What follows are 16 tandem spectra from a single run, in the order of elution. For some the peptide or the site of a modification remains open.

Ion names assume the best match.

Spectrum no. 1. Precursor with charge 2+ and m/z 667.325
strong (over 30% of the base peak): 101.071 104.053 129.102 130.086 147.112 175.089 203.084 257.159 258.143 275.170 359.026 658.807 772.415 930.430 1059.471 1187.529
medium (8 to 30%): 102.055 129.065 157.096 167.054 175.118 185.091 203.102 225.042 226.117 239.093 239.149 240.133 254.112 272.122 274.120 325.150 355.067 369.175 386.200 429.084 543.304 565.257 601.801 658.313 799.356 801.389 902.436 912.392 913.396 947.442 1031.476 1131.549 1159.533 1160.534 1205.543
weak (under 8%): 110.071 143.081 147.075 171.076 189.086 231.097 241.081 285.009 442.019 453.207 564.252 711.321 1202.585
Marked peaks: y1 = 147.112 | y2 = 275.170 | y7 = 947.442 | y9 = 1131.549 | y10 = 1202.585 | y10(2+) = 601.801 | b2 = 203.084 | b3 = 274.120 | b5 = 543.304 | b7 = 801.389 | b8 = 930.430 | b9 = 1059.471 | b10 = 1187.529 | y1-18 = 129.102 | y1-17 = 130.086 | y2-18 = 257.159 | y2-17 = 258.143 | y3-18 = 386.200 | b8-17 = 913.396 | a2 = 175.089 | a8 = 902.436 | a9 = 1031.476 | a10 = 1159.533 | precursor-18(2+) = 658.313 | precursor-17(2+) = 658.807 | internal-AA = 143.081 | immonium Q = 101.071 | immonium E = 102.055 | immonium M = 104.053 | a10 iso1 = 1160.534
Candidates, best first:
* MAALREEEEQK (0.99)
Mods: none
Explained intensity: 67%
Bonds covered: 9 of 10
Neutral mass: 1332.635 Da

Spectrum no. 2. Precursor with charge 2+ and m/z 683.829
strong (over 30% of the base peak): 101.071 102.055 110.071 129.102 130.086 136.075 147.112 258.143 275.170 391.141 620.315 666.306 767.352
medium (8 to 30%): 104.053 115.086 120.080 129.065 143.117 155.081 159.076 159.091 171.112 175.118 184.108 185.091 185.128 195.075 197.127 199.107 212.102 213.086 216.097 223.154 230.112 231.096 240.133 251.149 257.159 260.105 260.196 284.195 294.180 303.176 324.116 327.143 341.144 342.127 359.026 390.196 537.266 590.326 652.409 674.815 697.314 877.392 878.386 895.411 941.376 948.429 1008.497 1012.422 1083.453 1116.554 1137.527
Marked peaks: y1 = 147.112 | y2 = 275.170 | y3 = 390.196 | y4 = 537.266 | y5 = 666.306 | y6 = 767.352 | y7 = 895.411 | y8 = 1008.497 | y9 = 1137.527 | b2 = 230.112 | y1-18 = 129.102 | y1-17 = 130.086 | y2-18 = 257.159 | y2-17 = 258.143 | y7-18 = 877.392 | y7-17 = 878.386 | b2-18 = 212.102 | b2-17 = 213.086 | b3-18 = 341.144 | b3-17 = 342.127 | a1 = 101.071 | precursor-18(2+) = 674.815 | immonium E = 102.055 | immonium F = 120.080
Candidates, best first:
* QTELQTEFDQK (0.99)
Mods: none
Explained intensity: 48%
Bonds covered: 9 of 10
Protein match: Ribosome binding protein 1b (LOC115581698, A0A671V3Q8)
Protein positions: 700-710
Organism: Sparus aurata
Neutral mass: 1365.643 Da

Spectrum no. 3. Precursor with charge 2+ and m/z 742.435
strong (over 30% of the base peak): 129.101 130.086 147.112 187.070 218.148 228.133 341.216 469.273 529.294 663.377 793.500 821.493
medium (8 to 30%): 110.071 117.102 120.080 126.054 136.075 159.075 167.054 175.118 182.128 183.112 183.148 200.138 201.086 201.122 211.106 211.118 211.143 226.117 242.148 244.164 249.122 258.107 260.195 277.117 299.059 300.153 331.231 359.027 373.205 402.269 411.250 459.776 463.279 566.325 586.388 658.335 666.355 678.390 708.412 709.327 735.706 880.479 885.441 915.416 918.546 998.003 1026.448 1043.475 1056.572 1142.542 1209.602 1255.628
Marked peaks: y1 = 147.112 | y2 = 218.148 | y5 = 469.273 | y6 = 566.325 | y7 = 663.377 | b8 = 708.412 | b9 = 821.493 | b9(2+) = 411.250 | b10 = 918.546 | b10(2+) = 459.776 | y1-18 = 129.101 | y1-17 = 130.086 | y2-18 = 200.138 | y2-17 = 201.122 | b2-17 = 211.118 | b5-18 = 463.279 | a9 = 793.500 | internal-PGA = 226.117
Candidates, best first:
* ARPVGGGLLPPPPGAK (0.90)
Mods: none
Explained intensity: 40%
Bonds covered: 6 of 15
Protein match: NECAP endocytosis associated 2 (NECAP2, A0A671THZ0)
Protein positions: 176-191
Organism: Sparus aurata
Neutral mass: 1482.855 Da
Probable co-eluting peptide: VQLVQDEAMGPAPK, charge 2, m/z 741.89; its peaks: b2 = 228.133 | y2 = 244.164 | b3 = 341.216 | y9 = 915.416 | y10 = 1043.475 | y11 = 1142.542 | y12 = 1255.628

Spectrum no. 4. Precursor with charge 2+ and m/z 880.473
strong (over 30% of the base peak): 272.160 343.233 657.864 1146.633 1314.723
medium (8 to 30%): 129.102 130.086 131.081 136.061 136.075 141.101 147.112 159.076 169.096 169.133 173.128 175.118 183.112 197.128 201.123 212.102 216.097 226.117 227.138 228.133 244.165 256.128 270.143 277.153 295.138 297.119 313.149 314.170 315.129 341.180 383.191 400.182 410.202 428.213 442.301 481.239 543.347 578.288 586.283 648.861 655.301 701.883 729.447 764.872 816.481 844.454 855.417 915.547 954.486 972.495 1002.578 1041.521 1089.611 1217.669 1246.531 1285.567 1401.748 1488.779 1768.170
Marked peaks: y1 = 147.112 | y3 = 343.233 | y4 = 442.301 | y5 = 543.347 | y7 = 729.447 | y8 = 816.481 | y9 = 915.547 | y10 = 1002.578 | y11 = 1089.611 | y12 = 1146.633 | y13 = 1217.669 | y14 = 1314.723 | y14(2+) = 657.864 | y15 = 1401.748 | y16 = 1488.779 | b2 = 159.076 | b3 = 272.160 | y1-18 = 129.102 | y1-17 = 130.086 | y14-18(2+) = 648.861 | b4-18 = 341.180 | b5-18 = 428.213 | a2 = 131.081 | a3 = 244.165 | internal-PA-28 = 141.101 | internal-PA = 169.096 | internal-VP-28 = 169.133 | internal-LS-28 = 173.128 | internal-LS-18 = 183.112 | internal-VP = 197.128 | internal-LS = 201.123 | internal-AGS = 216.097 | internal-PAG = 226.117 | internal-SPA = 256.128 | internal-SPAG = 313.149 | internal-PAGSS = 400.182
Candidates, best first:
* SALSSPAGSSVSSVTVPVK (0.99)
Mods: none
Explained intensity: 70%
Bonds covered: 15 of 18
Protein match: Synaptotagmin-like protein 4 (SYTL4, A0A671W341)
Protein positions: 246-264
Organism: Sparus aurata
Neutral mass: 1758.931 Da

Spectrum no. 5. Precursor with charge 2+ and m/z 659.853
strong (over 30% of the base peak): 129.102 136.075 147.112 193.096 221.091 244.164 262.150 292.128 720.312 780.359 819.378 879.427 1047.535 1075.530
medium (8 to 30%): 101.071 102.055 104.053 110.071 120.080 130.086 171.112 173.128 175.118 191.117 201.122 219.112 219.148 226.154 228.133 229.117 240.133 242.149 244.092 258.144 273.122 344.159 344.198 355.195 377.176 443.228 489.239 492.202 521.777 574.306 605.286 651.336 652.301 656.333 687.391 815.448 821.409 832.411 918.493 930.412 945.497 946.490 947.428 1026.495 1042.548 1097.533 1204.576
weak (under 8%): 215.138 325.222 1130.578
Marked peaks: y1 = 147.112 | y2 = 244.164 | b5 = 574.306 | b6 = 687.391 | b6(2+) = 344.198 | b7 = 815.448 | b8 = 946.490 | b9 = 1075.530 | y1-18 = 129.102 | y1-17 = 130.086 | y2-18 = 226.154 | y3-18 = 355.195 | a8 = 918.493 | a9 = 1047.535 | precursor-17(2+) = 651.336 | immonium Q = 101.071 | immonium E = 102.055 | immonium M = 104.053 | immonium F = 120.080
Candidates, best first:
* RGVFNIQMEPK (0.99)
Mods: none
Explained intensity: 38%
Bonds covered: 6 of 10
Protein match: Eukaryotic translation initiation factor 2 subunit 1 (EIF2S1, A0A671U9T7)
Protein positions: 266-276
Organism: Sparus aurata
Neutral mass: 1317.691 Da

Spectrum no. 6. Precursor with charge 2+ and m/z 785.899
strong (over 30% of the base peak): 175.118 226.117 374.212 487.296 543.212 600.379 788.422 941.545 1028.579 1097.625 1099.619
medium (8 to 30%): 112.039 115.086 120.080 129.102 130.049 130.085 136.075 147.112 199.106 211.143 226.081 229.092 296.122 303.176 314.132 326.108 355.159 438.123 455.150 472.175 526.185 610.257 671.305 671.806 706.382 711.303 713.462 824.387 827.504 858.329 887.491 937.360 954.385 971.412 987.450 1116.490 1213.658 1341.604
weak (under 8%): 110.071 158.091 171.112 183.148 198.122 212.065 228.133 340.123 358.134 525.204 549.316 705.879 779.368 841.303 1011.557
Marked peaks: y1 = 175.118 | y2 = 303.176 | y3 = 374.212 | y4 = 487.296 | y5 = 600.379 | y6 = 713.462 | y7 = 827.504 | y8 = 941.545 | y9 = 1028.579 | y10 = 1099.619 | y11 = 1213.658 | b1 = 130.049 | b3 = 358.134 | b4 = 472.175 | b5 = 543.212 | b8 = 858.329 | b9 = 971.412 | y1-17 = 158.091 | y9-17 = 1011.557 | b2-18 = 226.081 | b3-18 = 340.123 | b4-17 = 455.150 | b5-18 = 525.204 | b5-17 = 526.185 | b8-17 = 841.303 | b9-17 = 954.385 | internal-NN = 229.092
Candidates, best first:
* [Acetyl]-SNNNASNNLIIAQR (0.99)
Mods: acetylation on the N-terminus
Explained intensity: 60%
Bonds covered: 12 of 13
Protein match: Guanine nucleotide-binding protein subunit gamma (si:ch211-286b5.5, A0A671TKW1)
Protein positions: 2-15
Organism: Sparus aurata
Neutral mass: 1569.783 Da
Probable co-eluting peptide: LNPQEYLTSTSC[Carbamidomethyl]R, charge 2, m/z 784.87; its peaks: b2 = 228.133 | y5 = 610.257 | y6 = 711.303 | y7 = 824.387 | y8 = 987.450 | y9 = 1116.490 | y11 = 1341.604

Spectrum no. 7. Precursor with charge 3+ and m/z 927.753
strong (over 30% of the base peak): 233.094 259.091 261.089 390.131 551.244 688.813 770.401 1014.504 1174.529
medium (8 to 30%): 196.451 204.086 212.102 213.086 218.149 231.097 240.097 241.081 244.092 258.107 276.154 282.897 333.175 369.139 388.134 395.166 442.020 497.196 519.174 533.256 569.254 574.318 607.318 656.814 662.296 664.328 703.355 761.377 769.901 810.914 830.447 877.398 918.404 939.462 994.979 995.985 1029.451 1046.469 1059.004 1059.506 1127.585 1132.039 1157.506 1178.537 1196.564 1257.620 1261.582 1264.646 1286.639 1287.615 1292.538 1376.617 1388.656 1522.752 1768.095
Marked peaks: y5 = 574.318 | y9 = 1014.504 | y10 = 1127.585 | y11 = 1264.646 | y13(2+) = 761.377 | y14(2+) = 810.914 | y16(2+) = 939.462 | y19(2+) = 1132.039 | y20(2+) = 1196.564 | b2 = 261.089 | b3 = 390.131 | b4 = 519.174 | y17-17(2+) = 994.979 | y18-17(2+) = 1059.004 | a2 = 233.094 | internal-EEE = 388.134 | internal-EQH = 395.166 | y18-17(2+) iso1 = 1059.506
Candidates, best first:
* MEEEEQQEQVEQHLPVEDEANIK (0.90)
Mods: none
Explained intensity: 33%
Bonds covered: 10 of 22
Protein match: Calmodulin regulated spectrin associated protein family member 3 (CAMSAP3, A0A671XIA2)
Protein positions: 739-761
Organism: Sparus aurata
Neutral mass: 2780.237 Da

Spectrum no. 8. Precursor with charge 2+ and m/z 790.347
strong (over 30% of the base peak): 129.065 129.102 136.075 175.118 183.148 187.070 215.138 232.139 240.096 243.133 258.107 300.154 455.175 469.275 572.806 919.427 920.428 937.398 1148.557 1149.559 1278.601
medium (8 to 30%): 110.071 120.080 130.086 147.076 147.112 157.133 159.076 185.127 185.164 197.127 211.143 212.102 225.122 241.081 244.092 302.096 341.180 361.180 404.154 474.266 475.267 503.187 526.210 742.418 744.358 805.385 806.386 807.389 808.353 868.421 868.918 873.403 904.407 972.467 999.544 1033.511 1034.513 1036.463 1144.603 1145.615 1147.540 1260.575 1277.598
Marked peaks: y1 = 175.118 | y7 = 808.353 | y8 = 937.398 | y9 = 1036.463 | b2 = 243.133 | y7-64 = 744.358 | y8-64 = 873.403 | y9-64 = 972.467 | b2-18 = 225.122 | b4-18 = 455.175 | b5-18 = 526.210 | a2 = 215.138
Candidates, best first:
* ELDDAVESADVM[Oxidation]NR (0.90)
Mods: oxidation on M12
Explained intensity: 20%
Bonds covered: 5 of 13
Protein match: Myosin-9 (MYH9, A0A671YDP7)
Protein positions: 1927-1940
Organism: Sparus aurata
Neutral mass: 1578.679 Da

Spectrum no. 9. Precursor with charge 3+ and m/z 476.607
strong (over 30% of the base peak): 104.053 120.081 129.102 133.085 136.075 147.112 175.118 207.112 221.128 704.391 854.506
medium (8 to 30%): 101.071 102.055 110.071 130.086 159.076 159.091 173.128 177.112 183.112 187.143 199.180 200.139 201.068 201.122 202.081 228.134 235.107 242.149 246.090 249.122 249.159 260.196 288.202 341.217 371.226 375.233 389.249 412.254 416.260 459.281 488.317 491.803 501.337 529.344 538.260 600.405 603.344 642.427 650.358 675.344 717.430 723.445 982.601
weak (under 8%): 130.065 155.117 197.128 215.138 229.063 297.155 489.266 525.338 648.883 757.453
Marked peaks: y1 = 175.118 | y2 = 288.202 | y3 = 416.260 | y4 = 529.344 | y5 = 642.427 | y6 = 757.453 | y7 = 854.506 | y8 = 982.601 | y8(2+) = 491.803 | y11(2+) = 648.883 | b2 = 246.090 | b2-17 = 229.063 | immonium Q = 101.071 | immonium M = 104.053
Candidates, best first:
* MNSIKPDLIQLR (0.85)
* MNSLKPDLIQLR (0.15)
Leucine and isoleucine cannot be told apart here.
Mods: none
Explained intensity: 21%
Bonds covered: 10 of 11
Neutral mass: 1426.799 Da

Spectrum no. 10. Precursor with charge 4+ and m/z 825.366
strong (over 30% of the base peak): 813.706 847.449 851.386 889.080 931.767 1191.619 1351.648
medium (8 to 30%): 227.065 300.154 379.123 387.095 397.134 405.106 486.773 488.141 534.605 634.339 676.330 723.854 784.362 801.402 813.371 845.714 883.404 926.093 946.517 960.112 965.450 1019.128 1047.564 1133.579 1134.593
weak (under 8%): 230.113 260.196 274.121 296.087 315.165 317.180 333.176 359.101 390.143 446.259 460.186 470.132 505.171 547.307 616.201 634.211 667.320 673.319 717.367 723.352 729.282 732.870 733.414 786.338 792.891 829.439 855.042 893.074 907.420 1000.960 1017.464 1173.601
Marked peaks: y6 = 717.367 | y8(2+) = 486.773 | y12(2+) = 723.352 | y13(2+) = 801.402 | y13(3+) = 534.605 | y19(3+) = 784.362 | y20(3+) = 813.371 | y21(3+) = 851.386 | y22(3+) = 889.080 | y23(3+) = 931.767 | y24(3+) = 965.450 | b3 = 405.106 | b5 = 634.211 | y13-17(2+) = 792.891 | y15-17(2+) = 907.420 | b2-18 = 227.065 | b3-18 = 387.095 | b4-18 = 488.141 | b5-18 = 616.201 | b6-18 = 729.282 | internal-TQ = 230.113 | internal-INS = 315.165 | internal-C[Carbamidomethyl]TQ = 390.143 | internal-DC[Carbamidomethyl]TQ = 505.171 | y12(2+) iso1 = 723.854 | y20(3+) iso1 = 813.706
Candidates, best first:
* EDC[Carbamidomethyl]TQINSGNYWNDRPC[Carbamidomethyl]TDRVPSVC[Carbamidomethyl]VR (0.90)
Mods: carbamidomethylation on C3, carbamidomethylation on C17 and carbamidomethylation on C25
Explained intensity: 49%
Bonds covered: 10 of 26
Protein match: Galactose-specific lectin nattectin-like (LOC115584950, A0A671U3V0)
Protein positions: 132-158
Organism: Sparus aurata
Neutral mass: 3297.435 Da

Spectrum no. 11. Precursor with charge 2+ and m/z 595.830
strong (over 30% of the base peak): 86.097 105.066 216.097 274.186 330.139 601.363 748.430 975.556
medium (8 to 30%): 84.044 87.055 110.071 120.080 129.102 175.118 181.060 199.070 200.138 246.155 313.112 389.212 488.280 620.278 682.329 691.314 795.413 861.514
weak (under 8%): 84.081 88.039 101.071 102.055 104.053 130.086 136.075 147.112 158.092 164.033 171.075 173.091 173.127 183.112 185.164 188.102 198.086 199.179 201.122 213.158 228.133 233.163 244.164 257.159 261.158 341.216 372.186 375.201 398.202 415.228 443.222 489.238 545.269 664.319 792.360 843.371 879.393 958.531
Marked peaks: y1 = 175.118 | y2 = 274.186 | y3 = 389.212 | y4 = 488.280 | y5 = 601.363 | y6 = 748.430 | y7 = 861.514 | y8 = 975.556 | b2 = 216.097 | b3 = 330.139 | b4 = 443.222 | y1-17 = 158.092 | y2-17 = 257.159 | y3-17 = 372.186 | y8-17 = 958.531 | b2-18 = 198.086 | b2-17 = 199.070 | b3-17 = 313.112 | a2 = 188.102 | a4 = 415.228 | internal-LV-28 = 185.164 | internal-NL-28 = 200.138 | internal-LV = 213.158 | internal-NL = 228.133 | internal-LF-28 = 233.163 | internal-LF = 261.158 | internal-NLF = 375.201 | immonium Q-17 = 84.044 | immonium L/I = 86.097 | immonium N = 87.055 | immonium D = 88.039 | immonium Q = 101.071 | immonium F = 120.080
Candidates, best first:
* SQNLFLVDVR (0.99)
Mods: none
Explained intensity: 72%
Bonds covered: 8 of 9
Protein match: Thiosulfate sulfurtransferase like domain containing 1 (tstd1, A0A671WG43)
Protein positions: 21-30
Organism: Sparus aurata
Neutral mass: 1189.645 Da
Probable co-eluting peptide: LMHQTALLSTAMQDAR, charge 3, m/z 596.30; its peaks: y2 = 246.155 | y4 = 489.238 | y5 = 620.278 | b6 = 682.329 | y6 = 691.314 | y7 = 792.360 | b7 = 795.413 | y8 = 879.393

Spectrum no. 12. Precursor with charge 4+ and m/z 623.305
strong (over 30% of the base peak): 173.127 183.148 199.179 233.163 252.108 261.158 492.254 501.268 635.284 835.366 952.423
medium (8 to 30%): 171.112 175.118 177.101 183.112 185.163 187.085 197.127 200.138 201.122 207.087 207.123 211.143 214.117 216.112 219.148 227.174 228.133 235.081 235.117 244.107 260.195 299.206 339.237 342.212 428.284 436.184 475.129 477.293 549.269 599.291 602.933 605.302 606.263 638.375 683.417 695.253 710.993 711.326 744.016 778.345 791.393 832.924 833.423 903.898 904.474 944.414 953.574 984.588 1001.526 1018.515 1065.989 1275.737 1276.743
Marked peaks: y1 = 175.118 | y4 = 599.291 | y7(2+) = 492.254 | y9(2+) = 605.302 | y12(2+) = 778.345 | y13(2+) = 835.366 | y14(2+) = 903.898 | y14(3+) = 602.933 | y15(2+) = 952.423 | y15(3+) = 635.284 | y18(2+) = 1065.989 | y18(3+) = 710.993 | y19(3+) = 744.016 | b2 = 261.158 | b3-18 = 342.212 | a2 = 233.163 | internal-VGG = 214.117 | internal-GGI = 228.133 | internal-PHNC[Carbamidomethyl]GE = 695.253 | y18(3+) iso1 = 711.326
Candidates, best first:
* IFVGGIPHNC[Carbamidomethyl]GEPELRDYFNR (0.99)
Mods: carbamidomethylation on C10
Explained intensity: 44%
Bonds covered: 10 of 20
Protein match: DAZ-associated protein 1 (DAZAP1, A0A671VGY0)
Protein positions: 115-135
Organism: Sparus aurata
Neutral mass: 2489.191 Da

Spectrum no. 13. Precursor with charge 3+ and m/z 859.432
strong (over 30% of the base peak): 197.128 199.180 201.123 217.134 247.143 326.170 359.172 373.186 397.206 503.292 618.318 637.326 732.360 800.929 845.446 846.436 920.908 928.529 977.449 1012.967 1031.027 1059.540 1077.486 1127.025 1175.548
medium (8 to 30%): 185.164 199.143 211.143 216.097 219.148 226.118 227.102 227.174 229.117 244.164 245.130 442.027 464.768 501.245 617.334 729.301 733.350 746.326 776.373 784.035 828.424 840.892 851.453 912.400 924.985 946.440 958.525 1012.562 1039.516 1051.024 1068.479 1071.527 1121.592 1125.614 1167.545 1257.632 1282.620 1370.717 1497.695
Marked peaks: y8 = 928.529 | y8(2+) = 464.768 | y11(2+) = 637.326 | y13(2+) = 776.373 | y14(2+) = 840.892 | y15(2+) = 920.908 | y16(2+) = 977.449 | y17(2+) = 1012.967 | y18(2+) = 1077.486 | y19(2+) = 1127.025 | y20(2+) = 1175.548 | y20(3+) = 784.035 | b2 = 227.174 | y15-17(2+) = 912.400 | y18-18(2+) = 1068.479 | a2 = 199.180 | internal-PVE = 326.170 | internal-PVEA = 397.206
Candidates, best first:
* LLPVEALC[Carbamidomethyl]EYDTEDGQILRGER (0.90)
Mods: carbamidomethylation on C8
Explained intensity: 37%
Bonds covered: 10 of 21
Protein match: Periplakin (PPL, A0A671V0I1)
Protein positions: 397-418
Organism: Sparus aurata
Neutral mass: 2575.274 Da

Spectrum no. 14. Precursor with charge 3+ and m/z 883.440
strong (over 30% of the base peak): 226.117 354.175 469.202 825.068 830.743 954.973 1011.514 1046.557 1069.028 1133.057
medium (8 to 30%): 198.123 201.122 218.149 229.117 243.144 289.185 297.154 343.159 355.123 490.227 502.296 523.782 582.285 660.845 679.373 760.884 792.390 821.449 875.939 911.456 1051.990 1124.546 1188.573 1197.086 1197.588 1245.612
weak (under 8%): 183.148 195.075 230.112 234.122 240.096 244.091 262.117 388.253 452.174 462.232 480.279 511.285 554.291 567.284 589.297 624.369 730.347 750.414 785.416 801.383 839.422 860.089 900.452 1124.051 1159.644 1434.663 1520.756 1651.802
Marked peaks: y22(2+) = 1133.057 | y25(2+) = 1245.612 | y25(3+) = 830.743 | b3 = 230.112 | b7 = 582.285 | b16 = 1520.756 | b16(2+) = 760.884 | y22-18(2+) = 1124.051 | y22-17(2+) = 1124.546 | b9-18 = 792.390 | a7 = 554.291
Candidates, best first:
* ASAGPPTEVQGLQGRASAGPPTEEQGR (0.60)
Neutral mass: 2647.298 Da
Probable co-eluting peptide: DLNFVTISSPLATQIPQAAGAAYAVK, charge 3, m/z 882.81; its peaks: b2 = 229.117 | b3 = 343.159 | y4 = 480.279 | b4 = 490.227 | b5 = 589.297 | y7 = 679.373 | y8 = 750.414 | y9 = 821.449 | y11 = 1046.557 | y12 = 1159.644

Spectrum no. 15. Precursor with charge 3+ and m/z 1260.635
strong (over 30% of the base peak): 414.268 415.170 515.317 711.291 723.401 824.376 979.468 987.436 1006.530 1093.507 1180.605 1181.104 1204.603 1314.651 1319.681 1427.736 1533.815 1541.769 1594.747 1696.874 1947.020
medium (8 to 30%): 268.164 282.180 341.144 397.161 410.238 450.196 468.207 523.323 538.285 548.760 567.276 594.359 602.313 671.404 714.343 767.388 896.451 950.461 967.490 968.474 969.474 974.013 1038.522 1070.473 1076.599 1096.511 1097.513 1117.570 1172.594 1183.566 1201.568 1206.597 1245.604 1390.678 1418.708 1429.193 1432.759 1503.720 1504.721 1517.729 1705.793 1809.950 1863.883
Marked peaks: y4 = 414.268 | y5 = 515.317 | y7 = 671.404 | y11 = 1117.570 | y12 = 1204.603 | y15 = 1503.720 | b3 = 282.180 | b4 = 410.238 | b5 = 523.323 | b6 = 594.359 | b7 = 723.401 | b9 = 1006.530 | y13-18 = 1314.651 | y19-18(2+) = 979.468 | internal-PAV = 268.164 | y15 iso1 = 1504.721
Candidates, best first:
* PLAQIAEPWPTMELVQLETENGQSTTEDGVTPAVK (0.90)
Mods: none
Explained intensity: 29%
Bonds covered: 12 of 34
Protein match: Ribosomal protein S6 kinase (RPS6KA1, A0A671V8W9)
Protein positions: 2-36
Organism: Sparus aurata
Neutral mass: 3778.883 Da

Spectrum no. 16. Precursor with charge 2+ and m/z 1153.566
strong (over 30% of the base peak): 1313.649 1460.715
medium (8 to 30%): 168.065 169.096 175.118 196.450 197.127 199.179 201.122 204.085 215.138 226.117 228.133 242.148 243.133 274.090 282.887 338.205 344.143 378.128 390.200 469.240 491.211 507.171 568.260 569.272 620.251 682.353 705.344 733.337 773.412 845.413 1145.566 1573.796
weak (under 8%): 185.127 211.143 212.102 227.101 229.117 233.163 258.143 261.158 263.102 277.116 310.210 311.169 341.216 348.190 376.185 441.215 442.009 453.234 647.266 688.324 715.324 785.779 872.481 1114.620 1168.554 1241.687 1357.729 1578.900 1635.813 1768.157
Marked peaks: y3 = 441.215 | y4 = 569.272 | y5 = 682.353 | y6 = 845.413 | y9 = 1145.566 | y11 = 1313.649 | y12 = 1460.715 | y13 = 1573.796 | b2 = 243.133 | b6 = 733.337 | b3-18 = 338.205 | b4-18 = 453.234 | b5-18 = 568.260 | b6-18 = 715.324 | a2 = 215.138 | a6 = 705.344 | internal-PA = 169.096 | internal-ID-28 = 201.122 | internal-ID = 229.117 | internal-FI-28 = 233.163 | internal-LQ = 242.148 | internal-FI = 261.158 | internal-DF = 263.102 | internal-IDD = 344.143 | internal-DFI = 376.185 | internal-DDF = 378.128 | internal-PASNV = 469.240 | internal-IDDF = 491.211
Candidates, best first:
* ELIDDFIFPASNVYLQYMK (0.90)
Mods: none
Explained intensity: 60%
Bonds covered: 9 of 18
Protein match: ubiquitinyl hydrolase 1 (USP9X, A0A671XWB2)
Protein positions: 1486-1504
Organism: Sparus aurata
Neutral mass: 2305.117 Da

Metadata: Organism of origin: Sparus aurata. Sample details: material: skin mucus; treatment: hypoxia. Proteolytic enzyme: trypsin. What were the spectra measured on? Q Exactive.